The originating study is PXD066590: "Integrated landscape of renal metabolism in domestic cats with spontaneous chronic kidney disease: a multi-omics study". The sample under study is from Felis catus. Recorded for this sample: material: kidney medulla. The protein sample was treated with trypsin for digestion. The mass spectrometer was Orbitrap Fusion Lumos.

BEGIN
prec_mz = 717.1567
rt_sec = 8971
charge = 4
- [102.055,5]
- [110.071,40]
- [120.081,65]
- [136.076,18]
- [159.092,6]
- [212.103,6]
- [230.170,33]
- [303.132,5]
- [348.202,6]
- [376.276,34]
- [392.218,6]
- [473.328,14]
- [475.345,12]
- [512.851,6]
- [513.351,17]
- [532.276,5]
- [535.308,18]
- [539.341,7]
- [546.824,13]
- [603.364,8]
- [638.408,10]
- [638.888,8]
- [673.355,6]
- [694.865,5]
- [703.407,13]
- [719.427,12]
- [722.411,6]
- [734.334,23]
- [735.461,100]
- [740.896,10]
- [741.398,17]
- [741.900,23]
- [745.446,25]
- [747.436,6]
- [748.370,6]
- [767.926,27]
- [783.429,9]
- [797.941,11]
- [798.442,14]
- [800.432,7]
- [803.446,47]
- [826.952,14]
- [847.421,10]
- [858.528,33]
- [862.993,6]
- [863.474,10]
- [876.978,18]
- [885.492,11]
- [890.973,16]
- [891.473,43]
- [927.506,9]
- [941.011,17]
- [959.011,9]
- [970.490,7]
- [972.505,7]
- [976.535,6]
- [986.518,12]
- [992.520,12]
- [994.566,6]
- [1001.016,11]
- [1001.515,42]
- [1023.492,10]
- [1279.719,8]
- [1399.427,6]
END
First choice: (tmt)-SFAPILPHLAEEAFQHIPYVK(tmt) [0.99]
Mods: a TMT 6/10/11-plex tag on the N-terminus and a TMT 6/10/11-plex tag on K21
Calculated mass: 2864.5995 Da
Precursor mass error: -0.6 ppm
Cleavages seen: 16 of 20
Protein: isoleucine--tRNA ligase (IARS2, A0ABI7W322)
Taxon: Felis catus
Order not shown by the fragments: S1-A3, P4-I5, P7-H8
Marked peaks:
735.46: y4
120.08: imm F
803.45: b13^2
110.07: imm H
376.28: y1
230.17: intact tag
858.53: b6
767.93: b12^2
745.45: b5
876.98: b14^2
535.31: b3
136.08: imm Y
941.01: b15^2
546.82: b8^2
703.41: b11^2
475.35: y2
638.41: y3
603.36: b9^2
638.89: b10^2
673.36: b16^3
348.20: int LPH
102.06: imm E